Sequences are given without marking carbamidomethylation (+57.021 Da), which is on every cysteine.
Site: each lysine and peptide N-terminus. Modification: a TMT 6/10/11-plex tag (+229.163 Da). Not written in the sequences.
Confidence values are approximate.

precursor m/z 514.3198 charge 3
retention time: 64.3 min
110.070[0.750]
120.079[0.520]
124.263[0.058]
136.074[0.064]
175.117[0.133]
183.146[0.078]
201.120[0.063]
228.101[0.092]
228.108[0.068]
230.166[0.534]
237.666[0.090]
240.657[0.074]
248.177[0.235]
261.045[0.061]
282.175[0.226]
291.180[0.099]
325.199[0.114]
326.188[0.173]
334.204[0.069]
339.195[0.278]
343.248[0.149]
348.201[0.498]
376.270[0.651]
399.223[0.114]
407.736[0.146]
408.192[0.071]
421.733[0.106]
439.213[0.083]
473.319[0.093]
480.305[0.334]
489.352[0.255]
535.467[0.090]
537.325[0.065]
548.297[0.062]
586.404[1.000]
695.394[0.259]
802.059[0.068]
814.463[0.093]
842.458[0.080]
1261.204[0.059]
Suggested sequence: LHTNFLPLK
Certainty: 99%
Elemental formula: C68[13C]8H123N15[15N]2O16; Theoretical neutral mass: 1539.9543 Da; Precursor error: -10.8 ppm; Intensity explained: 73%; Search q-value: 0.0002; Source protein: GTP-binding protein 10 (Gtpbp10, Q8K013); Location: 127-135; Protein's organism: Mus musculus; Residues the ladder does not order: none
Interpreted peaks:
immonium H	110.070
immonium F	120.079
intact tag	230.166
b2++	240.657
b3-H2O++	282.175
b3++	291.180
b4-H2O++	339.195
b1	343.248
b4++	348.201
y1	376.270
b5++	421.733
b2	480.305
y2	489.352
y3	586.404
b4	695.394
a5	814.463
b5	842.458

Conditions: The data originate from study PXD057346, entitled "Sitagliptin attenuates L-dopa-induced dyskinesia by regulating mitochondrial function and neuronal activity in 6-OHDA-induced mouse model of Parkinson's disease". Organism(s): Mus musculus. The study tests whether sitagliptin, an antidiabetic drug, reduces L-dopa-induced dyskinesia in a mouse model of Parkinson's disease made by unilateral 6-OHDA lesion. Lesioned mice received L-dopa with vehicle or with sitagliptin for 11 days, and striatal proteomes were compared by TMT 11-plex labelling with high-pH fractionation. Conditions of this sample: run type: fraction series; material: striatum; mixed conditions: vehicle + L-dopa and sitagliptin + L-dopa; fraction: fraction 07. Protease for the digest: trypsin. Which instrument and fragmentation? Orbitrap Exploris 240 and HCD.